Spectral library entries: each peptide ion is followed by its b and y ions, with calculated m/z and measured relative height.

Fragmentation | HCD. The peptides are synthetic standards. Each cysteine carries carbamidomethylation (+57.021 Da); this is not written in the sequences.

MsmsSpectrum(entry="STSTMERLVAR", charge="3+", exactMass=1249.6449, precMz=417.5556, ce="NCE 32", ms2=[(175.12, 13, "y1"), (189.09, 11, "b2"), (246.16, 3, "y2"), (307.71, 7, "y5^2+"), (345.22, 3, "y3"), (372.23, 4, "y6^2+"), (437.75, 12, "y7^2+"), (458.31, 4, "y4"), (488.27, 21, "y8^2+"), (531.79, 100, "y9^2+"), (582.31, 12, "y10^2+")])

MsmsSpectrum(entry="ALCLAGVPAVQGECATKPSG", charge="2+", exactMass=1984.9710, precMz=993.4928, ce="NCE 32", ms2=[(185.13, 4, "b2"), (260.12, 11, "y3"), (345.16, 40, "b3"), (388.22, 6, "y4"), (458.24, 5, "b4"), (489.27, 3, "y5"), (529.28, 4, "b5"), (560.30, 2, "y6"), (586.30, 17, "b6"), (651.31, 4, "y13^2+"), (685.37, 7, "b7"), (720.33, 6, "y7"), (906.40, 8, "y9"), (1034.46, 5, "y10"), (1133.53, 4, "y11"), (1301.62, 100, "y13"), (1400.68, 3, "y14"), (1457.71, 16, "y15"), (1528.74, 8, "y16")])

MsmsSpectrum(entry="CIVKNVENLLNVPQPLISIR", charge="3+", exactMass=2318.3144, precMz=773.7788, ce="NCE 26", ms2=[(175.12, 3, "y1"), (274.12, 4, "b2"), (288.20, 1, "y2"), (349.73, 3, "y6^2+"), (373.19, 3, "b3"), (375.24, 6, "y3"), (462.29, 38, "y8^2+"), (479.24, 16, "b8^2+"), (488.32, 2, "y4"), (511.82, 5, "y9^2+"), (535.79, 36, "b9^2+"), (592.33, 14, "b10^2+"), (649.35, 22, "b11^2+"), (698.46, 17, "y6"), (698.88, 35, "b12^2+"), (714.40, 2, "b6"), (826.51, 2, "y7"), (843.44, 4, "b7"), (923.57, 100, "y8"), (957.48, 8, "b8"), (1022.64, 3, "y9"), (1070.57, 8, "b9"), (1136.68, 14, "y10"), (1183.65, 5, "b10"), (1297.69, 4, "b11"), (1396.76, 7, "b12")])

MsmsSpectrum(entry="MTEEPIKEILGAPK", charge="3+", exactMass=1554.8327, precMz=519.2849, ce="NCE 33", ms2=[(147.11, 5, "y1"), (233.10, 13, "b2"), (243.16, 1, "y5^2+"), (244.17, 64, "y2"), (315.20, 3, "y3"), (362.14, 2, "b3"), (372.22, 19, "y4"), (428.27, 7, "y8^2+"), (479.73, 1, "b8^2+"), (484.81, 2, "y9^2+"), (485.31, 17, "y5"), (491.18, 3, "b4"), (533.34, 65, "y10^2+"), (588.23, 1, "b5"), (597.86, 17, "y11^2+"), (598.39, 12, "y6"), (662.38, 29, "y12^2+"), (701.32, 1, "b6"), (712.90, 100, "y13^2+"), (727.43, 17, "y7"), (829.41, 1, "b7"), (855.53, 18, "y8"), (958.46, 5, "b8"), (968.61, 5, "y9"), (1065.67, 20, "y10"), (1071.54, 2, "b9"), (1194.71, 3, "y11")])

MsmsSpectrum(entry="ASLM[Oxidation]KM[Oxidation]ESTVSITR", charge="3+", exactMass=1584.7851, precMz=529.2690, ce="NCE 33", ms2=[(159.08, 10, "b2"), (175.12, 12, "y1"), (238.65, 1, "y4^2+"), (272.16, 3, "b3"), (276.17, 9, "y2"), (288.18, 2, "y5^2+"), (347.67, 1, "b6^2+"), (389.25, 13, "y3"), (412.19, 4, "b7^2+"), (419.20, 5, "b4"), (455.70, 2, "b8^2+"), (476.28, 100, "y4"), (547.29, 4, "b5"), (575.35, 41, "y5"), (584.31, 8, "y10^2+"), (657.82, 9, "y11^2+"), (676.40, 28, "y6"), (694.33, 2, "b6"), (706.34, 2, "b13^2+"), (714.37, 6, "y12^2+"), (757.88, 4, "y13^2+"), (763.43, 11, "y7"), (823.37, 6, "b7"), (892.47, 6, "y8"), (1011.45, 3, "b9"), (1039.51, 4, "y9"), (1167.60, 1, "y10")])

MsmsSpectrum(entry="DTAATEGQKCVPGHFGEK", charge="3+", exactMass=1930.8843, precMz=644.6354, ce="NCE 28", ms2=[(147.11, 3, "y1"), (217.08, 27, "b2"), (288.12, 16, "b3"), (309.16, 1, "y5^2+"), (333.18, 5, "y3"), (359.16, 12, "b4"), (386.19, 36, "y7^2+"), (435.73, 1, "y8^2+"), (480.25, 7, "y4"), (531.73, 5, "b10^2+"), (579.79, 4, "y10^2+"), (581.26, 1, "b11^2+"), (589.25, 1, "b6"), (617.30, 5, "y5"), (672.33, 17, "y12^2+"), (674.33, 6, "y6"), (736.85, 15, "y13^2+"), (771.38, 100, "y7"), (774.33, 3, "b8"), (787.38, 58, "y14^2+"), (800.36, 1, "b15^2+"), (822.89, 70, "y15^2+"), (858.41, 90, "y16^2+"), (870.45, 6, "y8"), (893.40, 3, "b17^2+"), (902.42, 6, "b9"), (1030.48, 6, "y9"), (1062.45, 12, "b10"), (1158.57, 2, "y10"), (1161.52, 6, "b11")])

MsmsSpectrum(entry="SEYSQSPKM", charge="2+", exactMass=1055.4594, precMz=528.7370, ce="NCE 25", ms2=[(150.06, 3, "y1"), (217.08, 54, "b2"), (278.15, 4, "y2"), (375.21, 12, "y3"), (380.15, 6, "b3"), (420.70, 13, "y7^2+"), (462.24, 13, "y4"), (467.18, 2, "b4"), (485.22, 1, "y8^2+"), (590.30, 7, "y5"), (677.33, 35, "y6"), (682.27, 3, "b6"), (840.39, 100, "y7"), (907.42, 1, "b8"), (969.43, 2, "y8")])

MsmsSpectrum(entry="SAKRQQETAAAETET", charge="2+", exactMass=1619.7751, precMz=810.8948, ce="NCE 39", ms2=[(120.07, 49, "y1"), (159.08, 42, "b2"), (249.11, 17, "y2"), (287.17, 5, "b3"), (350.16, 14, "y3"), (414.72, 22, "b7^2+"), (443.27, 48, "b4"), (465.24, 42, "b8^2+"), (500.76, 100, "b9^2+"), (536.28, 90, "b10^2+"), (571.33, 27, "b5"), (571.80, 44, "b11^2+"), (636.32, 28, "b12^2+"), (686.84, 8, "b13^2+"), (699.39, 35, "b6"), (828.43, 79, "b7"), (929.48, 44, "b8"), (1000.52, 71, "b9"), (1071.55, 88, "b10"), (1142.59, 66, "b11"), (1271.63, 66, "b12")])

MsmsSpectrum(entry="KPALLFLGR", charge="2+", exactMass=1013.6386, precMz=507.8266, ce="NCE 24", ms2=[(175.12, 2, "y1"), (226.15, 18, "b2"), (232.14, 3, "y2"), (297.19, 6, "b3"), (345.22, 4, "y3"), (410.28, 10, "b4"), (443.78, 86, "y8^2+"), (492.29, 20, "y4"), (523.36, 11, "b5"), (605.38, 26, "y5"), (670.43, 1, "b6"), (718.46, 20, "y6"), (783.51, 2, "b7"), (789.50, 45, "y7"), (840.53, 1, "b8"), (886.55, 100, "y8")])

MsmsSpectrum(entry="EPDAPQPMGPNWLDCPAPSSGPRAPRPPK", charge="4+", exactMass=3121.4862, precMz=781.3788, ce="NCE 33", ms2=[(147.11, 9, "y1"), (171.11, 4, "y3^2+"), (227.10, 5, "b2"), (244.17, 9, "y2"), (249.16, 4, "y4^2+"), (341.22, 8, "y3"), (413.17, 4, "b4"), (416.24, 3, "y12^3+"), (472.27, 4, "y14^3+"), (497.32, 16, "y4"), (525.61, 5, "y15^3+"), (575.33, 4, "y11^2+"), (623.85, 24, "y12^2+"), (638.28, 17, "b6"), (659.37, 12, "y13^2+"), (707.90, 100, "y14^2+"), (787.91, 72, "y15^2+"), (829.08, 8, "y23^3+"), (845.43, 80, "y16^2+"), (901.97, 26, "y17^2+"), (923.39, 8, "b9"), (995.01, 7, "y18^2+"), (1100.56, 5, "y20^2+"), (1134.49, 10, "b11")])

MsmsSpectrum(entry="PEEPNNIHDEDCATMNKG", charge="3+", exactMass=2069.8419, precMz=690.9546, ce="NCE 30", ms2=[(204.13, 24, "y2"), (227.10, 100, "b2"), (318.18, 24, "y3"), (356.15, 62, "b3"), (449.22, 11, "y4"), (466.22, 13, "b8^2+"), (523.73, 6, "b9^2+"), (550.27, 12, "y5"), (639.25, 13, "y11^2+"), (645.77, 9, "b11^2+"), (681.28, 17, "b6"), (725.78, 9, "b12^2+"), (752.81, 8, "y13^2+"), (761.30, 11, "b13^2+"), (781.33, 9, "y7"), (794.37, 16, "b7"), (811.82, 17, "b14^2+"), (858.36, 69, "y15^2+"), (896.36, 8, "y8"), (922.88, 20, "y16^2+"), (987.40, 19, "y17^2+"), (1140.43, 12, "y10"), (1277.49, 21, "y11")])